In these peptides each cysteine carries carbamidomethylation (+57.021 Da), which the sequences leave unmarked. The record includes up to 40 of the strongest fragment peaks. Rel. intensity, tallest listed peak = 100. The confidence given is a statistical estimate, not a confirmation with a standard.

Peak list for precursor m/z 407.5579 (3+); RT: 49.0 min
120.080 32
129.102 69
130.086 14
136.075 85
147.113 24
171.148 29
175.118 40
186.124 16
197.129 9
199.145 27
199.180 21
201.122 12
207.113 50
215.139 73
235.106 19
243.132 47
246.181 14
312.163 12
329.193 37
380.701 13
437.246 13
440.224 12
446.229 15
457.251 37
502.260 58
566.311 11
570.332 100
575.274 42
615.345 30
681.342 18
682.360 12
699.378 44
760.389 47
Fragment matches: 175.118 -> y1, 446.229 -> y4, 575.274 -> y5, 760.389 -> y7, 380.701 -> y7^2, 437.246 -> y8^2, 235.106 -> b2, 566.311 -> y10-H2O^2, 207.113 -> a2, 136.075 -> Y immonium
ID: AYLLGKEEAAR - confident
Chemical formula: C54H89N15O17
Calculated mass: 1219.6561 Da
Mass error: -3.4 ppm
Share of listed intensity explained: 31%
Protein: Sequestosome-1 (Sqstm1, O08623)
Protein's organism: Rattus norvegicus
Neutral mass: 1219.652 Da
Order not fixed by the main ion series: A1-Y2, G5-K6, E8-A10

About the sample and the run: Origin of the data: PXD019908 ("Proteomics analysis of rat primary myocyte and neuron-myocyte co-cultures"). Sampled organism(s): Rattus norvegicus. Protease used: trypsin. Measurements were performed with Q Exactive as the instrument.